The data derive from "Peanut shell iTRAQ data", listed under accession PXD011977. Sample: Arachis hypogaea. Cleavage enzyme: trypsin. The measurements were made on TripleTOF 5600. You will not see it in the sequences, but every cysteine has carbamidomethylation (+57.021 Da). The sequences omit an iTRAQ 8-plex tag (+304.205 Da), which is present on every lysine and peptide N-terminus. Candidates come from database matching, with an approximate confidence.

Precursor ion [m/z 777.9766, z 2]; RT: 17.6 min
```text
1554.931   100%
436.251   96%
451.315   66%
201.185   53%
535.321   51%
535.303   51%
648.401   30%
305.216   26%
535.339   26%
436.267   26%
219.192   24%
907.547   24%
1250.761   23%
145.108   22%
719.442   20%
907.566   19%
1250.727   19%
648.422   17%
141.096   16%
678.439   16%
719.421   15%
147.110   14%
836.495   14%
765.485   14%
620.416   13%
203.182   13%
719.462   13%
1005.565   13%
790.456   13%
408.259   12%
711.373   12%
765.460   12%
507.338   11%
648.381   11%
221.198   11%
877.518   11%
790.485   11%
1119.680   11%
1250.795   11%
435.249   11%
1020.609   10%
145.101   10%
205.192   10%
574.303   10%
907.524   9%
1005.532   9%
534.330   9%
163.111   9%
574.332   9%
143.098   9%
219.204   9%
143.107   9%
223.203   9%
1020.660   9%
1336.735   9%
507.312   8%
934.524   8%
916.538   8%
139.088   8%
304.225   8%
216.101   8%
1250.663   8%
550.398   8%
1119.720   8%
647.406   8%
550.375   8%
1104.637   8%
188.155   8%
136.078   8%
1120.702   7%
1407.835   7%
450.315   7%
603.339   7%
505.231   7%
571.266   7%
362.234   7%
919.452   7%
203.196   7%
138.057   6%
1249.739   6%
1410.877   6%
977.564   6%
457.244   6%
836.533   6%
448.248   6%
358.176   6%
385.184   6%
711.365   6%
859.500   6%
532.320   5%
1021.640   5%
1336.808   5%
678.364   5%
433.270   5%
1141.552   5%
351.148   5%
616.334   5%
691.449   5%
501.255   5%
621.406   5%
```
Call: MVIAASGAVK - 0.99
Formula: C55[13C]14H123N17[15N]2O18S
Calculated monoisotopic mass: 1553.9425 Da
Mass error: -2.4 ppm
Backbone bonds with an ion: 9 of 9
Assignments: 408.259 = a1, 436.251 = b1, 451.315 = y1, 535.321 = b2, 550.398 = y2, 620.416 = a3, 648.401 = b3, 678.439 = y4, 691.449 = a4, 719.442 = b4, 765.485 = y5, 790.485 = b5, 859.500 = b6-H2O, 877.518 = b6, 907.547 = y7, 916.538 = b7-H2O, 934.524 = b7, 1005.565 = b8, 1104.637 = b9, 1119.720 = y9